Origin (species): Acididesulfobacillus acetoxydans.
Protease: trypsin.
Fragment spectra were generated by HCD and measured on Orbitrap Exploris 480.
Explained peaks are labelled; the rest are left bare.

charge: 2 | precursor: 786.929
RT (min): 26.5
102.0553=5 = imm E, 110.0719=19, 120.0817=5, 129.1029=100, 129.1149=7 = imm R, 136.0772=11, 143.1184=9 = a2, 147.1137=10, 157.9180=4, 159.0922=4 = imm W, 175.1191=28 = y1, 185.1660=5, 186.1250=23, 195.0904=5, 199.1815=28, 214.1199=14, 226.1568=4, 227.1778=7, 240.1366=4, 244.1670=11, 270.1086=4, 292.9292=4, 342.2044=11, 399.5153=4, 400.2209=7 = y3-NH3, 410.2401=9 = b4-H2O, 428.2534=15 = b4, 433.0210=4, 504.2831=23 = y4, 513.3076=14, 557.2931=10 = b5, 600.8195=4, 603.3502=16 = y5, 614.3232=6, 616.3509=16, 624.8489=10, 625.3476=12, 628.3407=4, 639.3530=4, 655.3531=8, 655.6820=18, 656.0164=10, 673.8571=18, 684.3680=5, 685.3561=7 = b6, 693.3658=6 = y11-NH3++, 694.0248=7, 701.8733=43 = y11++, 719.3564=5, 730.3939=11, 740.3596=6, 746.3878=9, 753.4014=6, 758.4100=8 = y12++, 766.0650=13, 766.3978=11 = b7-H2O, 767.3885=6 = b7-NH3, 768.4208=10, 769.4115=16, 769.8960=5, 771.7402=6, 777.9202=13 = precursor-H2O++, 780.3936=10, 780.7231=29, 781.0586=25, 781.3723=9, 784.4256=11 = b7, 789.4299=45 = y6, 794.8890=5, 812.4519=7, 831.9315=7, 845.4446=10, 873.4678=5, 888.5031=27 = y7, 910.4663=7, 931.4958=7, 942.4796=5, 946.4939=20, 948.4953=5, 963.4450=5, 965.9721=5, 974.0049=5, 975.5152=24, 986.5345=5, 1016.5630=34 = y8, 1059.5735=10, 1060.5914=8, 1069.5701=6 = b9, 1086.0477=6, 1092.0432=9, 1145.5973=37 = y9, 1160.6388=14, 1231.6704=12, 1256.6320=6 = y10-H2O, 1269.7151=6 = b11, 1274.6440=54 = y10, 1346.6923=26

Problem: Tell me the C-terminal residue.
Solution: Arginine, symbol R.

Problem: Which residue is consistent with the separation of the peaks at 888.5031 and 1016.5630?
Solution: The distance between the peaks is 128.0599, which fits the residue mass of glutamine (Q), 128.0586.

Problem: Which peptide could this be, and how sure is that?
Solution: GLKEEQVWVSLER
Est. probability: 99%

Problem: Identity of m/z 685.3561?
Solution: The peak at m/z 685.3561 comes from b6, that is, the first 6 residues (GLKEEQ), charge 1+.